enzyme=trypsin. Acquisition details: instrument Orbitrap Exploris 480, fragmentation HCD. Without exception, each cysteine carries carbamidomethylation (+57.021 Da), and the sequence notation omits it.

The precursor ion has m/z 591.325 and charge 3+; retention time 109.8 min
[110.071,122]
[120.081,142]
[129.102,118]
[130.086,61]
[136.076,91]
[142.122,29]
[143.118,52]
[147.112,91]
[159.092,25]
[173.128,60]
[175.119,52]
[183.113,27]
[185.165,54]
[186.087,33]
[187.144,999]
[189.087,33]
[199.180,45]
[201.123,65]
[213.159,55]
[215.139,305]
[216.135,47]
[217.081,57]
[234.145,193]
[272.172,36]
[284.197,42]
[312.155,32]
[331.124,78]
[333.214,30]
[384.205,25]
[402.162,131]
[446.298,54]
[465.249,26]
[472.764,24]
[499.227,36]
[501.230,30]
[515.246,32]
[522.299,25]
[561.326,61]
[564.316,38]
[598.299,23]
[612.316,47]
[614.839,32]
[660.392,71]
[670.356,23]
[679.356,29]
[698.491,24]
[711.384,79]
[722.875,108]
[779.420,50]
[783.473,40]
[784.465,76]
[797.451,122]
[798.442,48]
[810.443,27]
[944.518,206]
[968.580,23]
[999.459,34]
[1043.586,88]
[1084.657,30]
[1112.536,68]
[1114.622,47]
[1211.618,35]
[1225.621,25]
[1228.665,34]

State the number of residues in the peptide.
Number of residues: 16.

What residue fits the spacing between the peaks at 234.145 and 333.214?
The spacing of 99.069 matches valine (V), whose residue mass is 99.068.

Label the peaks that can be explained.
187.144  a2
215.139  b2
944.518  y8
234.145  y2
120.081  imm F
402.162  int(SENA)
797.451  y7
110.071  imm H
129.102  y1-18
722.875  y13(2+)
147.112  y1
1043.586  y9
331.124  int(SEN)
660.392  y6
201.123  int(IS)
130.086  y1-17
561.326  y5
173.128  int(IS-28)
217.081  int(SE)
213.159  int(LV)
446.298  y4
185.165  int(LV-28)
779.420  y14(2+)
216.135  y2-18
1114.622  y10
499.227  int(FHVD)
1228.665  y11
186.087  int(NA)
189.087  int(SE-28)
614.839  y11(2+)
333.214  y3
679.356  y12(2+)
810.443  b8-18
183.113  int(IS-18)
522.299  y9(2+)
384.205  int(VFH)
472.764  y8(2+)
670.356  y12-18(2+)

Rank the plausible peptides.
TLISENAVFHVDLVSK 99%

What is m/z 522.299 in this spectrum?
m/z 522.299 is y9(2+): the last 9 residues (VFHVDLVSK), charge 2+.

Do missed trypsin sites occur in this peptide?
No missed cleavages.

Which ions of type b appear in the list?
b2.

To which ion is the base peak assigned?
m/z: 187.144 | Ion: a2 | Description: the first 2 residues (TL), charge 1+, minus CO